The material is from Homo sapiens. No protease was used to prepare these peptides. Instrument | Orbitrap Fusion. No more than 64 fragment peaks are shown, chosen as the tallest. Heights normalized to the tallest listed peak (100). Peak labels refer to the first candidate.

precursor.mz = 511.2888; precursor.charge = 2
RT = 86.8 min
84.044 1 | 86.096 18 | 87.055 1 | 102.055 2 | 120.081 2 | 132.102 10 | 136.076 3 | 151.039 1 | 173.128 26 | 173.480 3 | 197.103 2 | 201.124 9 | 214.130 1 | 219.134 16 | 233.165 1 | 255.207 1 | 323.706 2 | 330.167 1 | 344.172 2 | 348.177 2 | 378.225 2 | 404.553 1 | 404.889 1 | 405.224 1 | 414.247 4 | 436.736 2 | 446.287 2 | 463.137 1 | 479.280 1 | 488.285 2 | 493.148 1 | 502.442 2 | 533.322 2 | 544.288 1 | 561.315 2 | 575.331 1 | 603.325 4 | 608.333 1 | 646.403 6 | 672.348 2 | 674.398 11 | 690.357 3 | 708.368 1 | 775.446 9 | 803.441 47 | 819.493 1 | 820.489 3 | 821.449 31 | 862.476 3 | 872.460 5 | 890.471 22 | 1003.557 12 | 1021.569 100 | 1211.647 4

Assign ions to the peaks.
132.10 (y1), 219.13 (y2), 348.18 (y3), 608.33 (y5), 821.45 (y7), 201.12 (b2), 414.25 (b4), 561.32 (b5), 674.40 (b6), 803.44 (b7), 890.47 (b8), 330.17 (y3-H2O), 544.29 (b5-NH3), 872.46 (b8-H2O), 436.74 (b8-H2O++), 173.13 (a2), 533.32 (a5), 646.40 (a6), 775.45 (a7), 862.48 (a8), 1021.57 (precursor), 214.13 (int(GR)), 84.04 (immonium E-H2O), 86.10 (immonium L/I), 102.06 (immonium E), 120.08 (immonium F)

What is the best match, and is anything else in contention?
SLGRFLESL - good; SRVAFIESL - speculative